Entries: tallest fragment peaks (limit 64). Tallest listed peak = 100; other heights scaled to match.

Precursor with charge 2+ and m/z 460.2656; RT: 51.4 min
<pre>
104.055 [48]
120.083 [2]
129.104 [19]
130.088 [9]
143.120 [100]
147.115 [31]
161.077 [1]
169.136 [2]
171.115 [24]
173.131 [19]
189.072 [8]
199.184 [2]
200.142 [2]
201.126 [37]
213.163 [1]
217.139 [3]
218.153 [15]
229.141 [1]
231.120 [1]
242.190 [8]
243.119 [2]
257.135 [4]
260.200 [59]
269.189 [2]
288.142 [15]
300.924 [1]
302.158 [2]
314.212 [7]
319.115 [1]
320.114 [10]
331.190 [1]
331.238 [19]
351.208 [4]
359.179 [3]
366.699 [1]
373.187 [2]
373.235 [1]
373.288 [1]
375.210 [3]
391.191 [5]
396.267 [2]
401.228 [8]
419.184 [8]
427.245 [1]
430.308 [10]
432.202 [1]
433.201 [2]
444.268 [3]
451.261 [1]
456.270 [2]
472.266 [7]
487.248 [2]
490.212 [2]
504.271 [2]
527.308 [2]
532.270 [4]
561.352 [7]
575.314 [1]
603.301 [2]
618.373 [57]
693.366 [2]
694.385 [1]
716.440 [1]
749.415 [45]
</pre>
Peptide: GLMGMVLAK [0.99]
Chemical formula: C40H74N10O10S2
Precursor error: +14.7 ppm
Backbone bonds with an ion: 7 of 8
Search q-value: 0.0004
Protein: Tetratricopeptide repeat protein (CKN69_11425, A0A7Z8CXN6)
Protein's organism: Carnobacterium divergens
Precursor neutral mass: 918.517 Da
Residues the ladder does not order: G1-L2
Peak annotations: 104.055 -> imm. M, 129.104 -> y_1-H2O, 130.088 -> y_1-NH3, 143.120 -> a_2, 147.115 -> y_1, 161.077 -> internal-MG-CO, 171.115 -> b_2, 189.072 -> internal-MG, 200.142 -> y_2-H2O, 201.126 -> y_2-NH3, 213.163 -> internal-VL, 218.153 -> y_2, 231.120 -> internal-MV, 288.142 -> internal-GMV, 302.158 -> b_3, 314.212 -> y_3-NH3, 320.114 -> internal-MGM, 331.238 -> y_3, 359.179 -> b_4, 366.699 -> y_7-NH3^2+, 375.210 -> y_7^2+, 401.228 -> internal-GMVL, 419.184 -> internal-MGMV, 430.308 -> y_4, 433.201 -> internal-LMGM, 451.261 -> prec-H2O^2+, 561.352 -> y_5, 618.373 -> y_6, 749.415 -> y_7

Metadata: The sample: material: bacterial cells; medium: meat simulation medium; time: exponential growth phase. The digesting enzyme was trypsin. Note that the data were acquired on Q Exactive HF-X with HCD fragmentation.